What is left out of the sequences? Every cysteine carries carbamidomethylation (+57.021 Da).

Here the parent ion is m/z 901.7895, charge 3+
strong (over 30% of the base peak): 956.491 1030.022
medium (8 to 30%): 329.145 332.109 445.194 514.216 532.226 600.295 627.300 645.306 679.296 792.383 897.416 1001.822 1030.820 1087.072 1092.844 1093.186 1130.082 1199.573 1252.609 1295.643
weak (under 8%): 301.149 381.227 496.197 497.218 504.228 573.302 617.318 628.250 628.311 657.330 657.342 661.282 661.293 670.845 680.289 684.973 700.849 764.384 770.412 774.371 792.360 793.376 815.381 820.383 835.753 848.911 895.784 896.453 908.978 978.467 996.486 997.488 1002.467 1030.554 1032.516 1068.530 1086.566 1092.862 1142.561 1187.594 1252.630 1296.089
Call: ISEDSLFPTQFVHDGFIISHSAQK
Estimated probability: 90%
Chemical formula: C123H183N31O38
Bonds covered: 8 of 23
Species: Candidatus Lokiarchaeum
Order not fixed by the main ion series: S2-E3, P8-I17, S19-K24
Interpreted peaks: internal SED = 332.109, b4 = 445.194, a5 = 504.228, b5-H2O = 514.216, b5 = 532.226, internal PTQFV = 573.302, a6 = 617.318, b6-H2O = 627.300, b6 = 645.306, y6 = 657.330, a7 = 764.384, y7 = 770.412, b7-H2O = 774.371, b7 = 792.383, precursor-H2O^3 = 895.784, y17^2 = 956.491, y18^2 = 1030.022, y19^2 = 1086.566, y19^2 13C = 1087.072, y20^2 = 1130.082, y21^2 = 1187.594, y23^2 = 1295.643

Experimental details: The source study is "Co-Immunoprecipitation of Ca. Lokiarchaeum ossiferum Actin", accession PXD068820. Sample source (organism): Candidatus Lokiarchaeum ossiferum. The sample: material: formaldehyde-crosslinked cell lysate; treatment: IgG beads (control); extract: immunoprecipitation, on-bead digest. Enzymatic digestion was performed using trypsin. Data were collected on timsTOF HT.